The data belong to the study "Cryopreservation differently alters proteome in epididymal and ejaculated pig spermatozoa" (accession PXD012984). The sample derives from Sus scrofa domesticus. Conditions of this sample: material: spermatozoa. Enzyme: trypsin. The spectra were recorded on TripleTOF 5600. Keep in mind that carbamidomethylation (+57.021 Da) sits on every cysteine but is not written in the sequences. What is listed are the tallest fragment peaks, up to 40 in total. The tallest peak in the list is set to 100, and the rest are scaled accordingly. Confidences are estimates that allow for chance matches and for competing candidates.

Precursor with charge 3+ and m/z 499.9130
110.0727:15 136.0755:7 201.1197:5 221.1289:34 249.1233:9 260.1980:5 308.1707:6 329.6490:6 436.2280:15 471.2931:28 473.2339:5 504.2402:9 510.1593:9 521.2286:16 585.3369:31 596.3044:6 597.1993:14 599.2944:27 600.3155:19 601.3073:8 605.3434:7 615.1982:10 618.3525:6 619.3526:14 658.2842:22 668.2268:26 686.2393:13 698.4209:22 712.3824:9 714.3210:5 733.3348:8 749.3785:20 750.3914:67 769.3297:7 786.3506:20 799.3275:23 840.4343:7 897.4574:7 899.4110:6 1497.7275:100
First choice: HGLQYLQHCWR, probability 90%
Formula: C67H96N22O16S
Share of listed intensity explained: 23%
Residues the ladder does not order: H1-L3, C9-R11
Explained peaks:
- 110.07: imm(H)
- 136.08: imm(Y)
- 308.17: b3
- 329.65: y4^2
- 436.23: b4
- 521.23: y3
- 599.29: b5
- 658.28: y4
- 712.38: b6
- 769.33: y5-NH3
- 786.35: y5
- 840.43: b7